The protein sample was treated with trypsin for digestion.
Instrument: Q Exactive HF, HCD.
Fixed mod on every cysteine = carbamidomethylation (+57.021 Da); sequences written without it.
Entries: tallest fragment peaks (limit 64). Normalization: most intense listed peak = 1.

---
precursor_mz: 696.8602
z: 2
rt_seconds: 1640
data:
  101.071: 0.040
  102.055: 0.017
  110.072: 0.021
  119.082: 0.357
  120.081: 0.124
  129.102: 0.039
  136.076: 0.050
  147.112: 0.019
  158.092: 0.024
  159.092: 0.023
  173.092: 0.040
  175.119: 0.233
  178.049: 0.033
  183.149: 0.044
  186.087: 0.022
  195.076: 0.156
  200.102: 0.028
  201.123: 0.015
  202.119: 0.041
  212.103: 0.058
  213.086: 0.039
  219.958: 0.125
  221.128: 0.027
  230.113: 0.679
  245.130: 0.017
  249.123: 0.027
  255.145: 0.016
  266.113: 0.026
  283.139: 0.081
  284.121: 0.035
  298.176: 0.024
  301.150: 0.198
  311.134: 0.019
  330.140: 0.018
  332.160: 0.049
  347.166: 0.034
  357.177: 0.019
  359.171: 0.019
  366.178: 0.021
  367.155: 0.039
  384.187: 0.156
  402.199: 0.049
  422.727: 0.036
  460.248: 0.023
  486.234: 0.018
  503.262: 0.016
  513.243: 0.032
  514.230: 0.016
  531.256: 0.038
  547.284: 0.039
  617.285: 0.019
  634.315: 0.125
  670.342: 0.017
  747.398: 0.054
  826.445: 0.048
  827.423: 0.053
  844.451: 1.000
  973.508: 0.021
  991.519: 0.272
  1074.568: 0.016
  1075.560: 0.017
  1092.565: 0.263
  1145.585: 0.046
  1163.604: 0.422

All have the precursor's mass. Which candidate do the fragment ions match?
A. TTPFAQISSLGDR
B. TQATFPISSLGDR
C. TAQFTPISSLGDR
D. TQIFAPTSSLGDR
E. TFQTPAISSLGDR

The answer is B, TQATFPISSLGDR. Matching the b and y ions to the spectrum gives 6 for A, 14 for B, 11 for C, 7 for D and 7 for E.

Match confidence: almost certain
Fragment matches:
ion	m/z
immonium Q	101.071
immonium F	120.081
y1-NH3	158.092
int. AT	173.092
y1	175.119
int. QA	200.102
int. IS	201.123
a2	202.119
b2-H2O	212.103
b2-NH3	213.086
int. TF-CO	221.128
b2	230.113
int. FP	245.130
int. TF	249.123
b3-H2O	283.139
b3-NH3	284.121
int. PIS	298.176
b3	301.150
y3-NH3	330.140
y3	347.166
b4-H2O	384.187
b4	402.199
y8++	422.727
y4	460.248
b5-H2O	531.256
y5	547.284
y6-NH3	617.285
y6	634.315
y7	747.398
y8-H2O	826.445
y8-NH3	827.423
y8	844.451
y9-H2O	973.508
y9	991.519
y10	1092.565
y11-H2O	1145.585
y11	1163.604